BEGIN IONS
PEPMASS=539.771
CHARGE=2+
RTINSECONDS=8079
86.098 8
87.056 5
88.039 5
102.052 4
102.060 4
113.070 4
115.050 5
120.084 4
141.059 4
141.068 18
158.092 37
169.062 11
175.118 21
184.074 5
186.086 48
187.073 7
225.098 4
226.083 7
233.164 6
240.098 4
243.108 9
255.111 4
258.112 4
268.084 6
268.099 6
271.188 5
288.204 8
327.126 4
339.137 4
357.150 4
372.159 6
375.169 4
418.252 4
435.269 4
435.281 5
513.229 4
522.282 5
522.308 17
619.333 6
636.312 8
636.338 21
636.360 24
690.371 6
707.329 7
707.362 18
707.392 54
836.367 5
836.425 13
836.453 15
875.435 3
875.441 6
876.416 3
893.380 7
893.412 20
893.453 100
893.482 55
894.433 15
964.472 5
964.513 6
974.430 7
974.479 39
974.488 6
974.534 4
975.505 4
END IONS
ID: NAGEANSFLR (prob. 0.99)
Monoisotopic mass: 1077.5203 Da
Share of listed intensity explained: 55%
Bond coverage: 9 of 9
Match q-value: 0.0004
Observed mass: 1077.527 Da
Residues whose order the peaks leave open: none
Peak assignments: 175.118 (y1), 288.204 (y2), 435.269 (y3), 522.308 (y4), 636.338 (y5), 707.392 (y6), 836.425 (y7), 893.453 (y8), 964.472 (y9), 186.086 (b2), 243.108 (b3), 372.159 (b4), 418.252 (y3-17), 619.333 (y5-17), 690.371 (y6-17), 875.435 (y8-18), 876.416 (y8-17), 169.062 (b2-17), 225.098 (b3-18), 226.083 (b3-17), 87.056 (a1), 158.092 (a2), 187.073 (GE internal), 240.098 (AGE-18 internal), 258.112 (AGE internal), 86.098 (L/I immonium), 102.052 (E immonium), 120.084 (F immonium)

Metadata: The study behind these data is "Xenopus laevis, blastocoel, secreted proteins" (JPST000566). The sample analysed here came from Xenopus laevis. Proteome analysis of blastocoel fluid from Xenopus laevis embryos to identify secreted proteins, using sensitive nanoLC-MS/MS with miniaturized spray columns. Peptides were generated by digestion with trypsin.